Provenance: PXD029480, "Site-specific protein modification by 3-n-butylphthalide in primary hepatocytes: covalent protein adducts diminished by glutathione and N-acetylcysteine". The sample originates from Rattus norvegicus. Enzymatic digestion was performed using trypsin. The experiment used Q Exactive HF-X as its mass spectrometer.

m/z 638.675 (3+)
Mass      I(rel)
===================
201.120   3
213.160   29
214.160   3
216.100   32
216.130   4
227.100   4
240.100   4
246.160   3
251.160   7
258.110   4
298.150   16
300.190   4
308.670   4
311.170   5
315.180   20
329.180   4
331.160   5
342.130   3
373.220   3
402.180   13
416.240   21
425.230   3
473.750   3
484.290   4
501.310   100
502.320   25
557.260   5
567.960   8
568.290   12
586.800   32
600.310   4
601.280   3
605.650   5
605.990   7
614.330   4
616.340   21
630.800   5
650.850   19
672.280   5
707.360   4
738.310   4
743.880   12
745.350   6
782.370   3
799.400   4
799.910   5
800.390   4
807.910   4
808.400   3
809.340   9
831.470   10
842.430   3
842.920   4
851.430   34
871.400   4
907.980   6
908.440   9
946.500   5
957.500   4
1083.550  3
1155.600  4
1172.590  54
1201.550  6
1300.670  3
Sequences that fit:
1. VLSQWKPEDSKDPTKR | 99%
Modifications: none
Chemical formula: C84H136N24O27
Calculated monoisotopic mass: 1913.0007 Da
Bond coverage: 10 of 15
Protein match: Kynurenine/alpha-aminoadipate aminotransferase, mitochondrial (Aadat, Q64602)
Residues: 174-189
Observed mass: 1913.003 Da
Stretches of unproven order: P7-E8, S10-K11, P13-R16
Labelled peaks: 501.310 y4, 251.160 y4^2+, 616.340 y5, 308.670 y5^2+, 831.470 y7, 416.240 y7^2+, 946.500 y8, 473.750 y8^2+, 1172.590 y10, 586.800 y10^2+, 1300.670 y11, 650.850 y11^2+, 743.880 y12^2+, 807.910 y13^2+, 851.430 y14^2+, 567.960 y14^3+, 907.980 y15^2+, 605.650 y15^3+, 213.160 b2, 300.190 b3, 614.330 b5, 1083.550 b9, 707.360 b12^2+, 484.290 y4-NH3, 799.400 y13-NH3^2+, 842.430 y14-H2O^2+, 842.920 y14-NH3^2+, 216.100 SQ internal, 311.170 LSQ-H2O internal, 315.180 WK internal, 329.180 LSQ internal, 331.160 DSK internal, 342.130 PED internal, 402.180 SQW internal, 557.260 PEDSK internal, 672.280 PEDSKD internal, 568.290 y14^3+ iso1, 605.990 y15^3+ iso1